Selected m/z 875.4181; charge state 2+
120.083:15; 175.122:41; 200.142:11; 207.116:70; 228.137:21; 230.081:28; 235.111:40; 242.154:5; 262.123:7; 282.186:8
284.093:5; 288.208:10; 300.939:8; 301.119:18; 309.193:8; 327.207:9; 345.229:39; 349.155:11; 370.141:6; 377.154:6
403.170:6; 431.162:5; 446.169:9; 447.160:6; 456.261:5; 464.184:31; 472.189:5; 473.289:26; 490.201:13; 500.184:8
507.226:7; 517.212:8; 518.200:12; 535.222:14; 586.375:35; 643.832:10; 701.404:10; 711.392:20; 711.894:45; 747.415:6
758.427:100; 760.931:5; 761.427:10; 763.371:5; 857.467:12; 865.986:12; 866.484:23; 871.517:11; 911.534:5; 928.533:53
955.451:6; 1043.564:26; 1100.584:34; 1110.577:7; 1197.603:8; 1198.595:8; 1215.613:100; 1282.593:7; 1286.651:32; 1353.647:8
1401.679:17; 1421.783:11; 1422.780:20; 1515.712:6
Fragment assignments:
y1 +R	175.122
y2 +I	288.208
y3 +G	345.229
y4 +Q	473.289
y5 +I	586.375
y6 +D	701.404
y7 +G	758.427
y8 +I	871.517
y9 +G	928.533
y10 +D	1043.564
y11 +G	1100.584
y12 +N[+0.9840]	1215.613
y13 +A	1286.651
y13++	643.832
y14 +D	1401.679
y15 +N	1515.712
b2 +SF	235.111
b3 +N	349.155
b4 +D	464.184
b5 +A	535.222
y4-NH3	456.261
y12-H2O	1197.603
y12-NH3	1198.595
b4-H2O	446.169
b4-NH3	447.160
b5-H2O	517.212
b5-NH3	518.200
a2	207.116
a5	507.226
int GIG	228.137
int ND	230.081
int IQ	242.154
int FN	262.123
int NDA	301.119
int FND	377.154
F immonium	120.083
Best candidate: SFNDAN[+0.9840]GDGIGDIQGIR
ID confidence: almost certain, 99%
Could also be: none
Modifications: deamidation on N6
Formula: C72H112N22O29
Theoretical neutral mass: 1748.7966 Da
Precursor error: +14.3 ppm
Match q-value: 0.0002
Protein's organism: Brochothrix thermosphacta

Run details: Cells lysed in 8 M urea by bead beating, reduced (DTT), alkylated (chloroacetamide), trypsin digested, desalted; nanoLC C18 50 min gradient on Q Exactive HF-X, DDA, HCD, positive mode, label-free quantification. For digestion, trypsin was used. Setup: Q Exactive HF-X, HCD.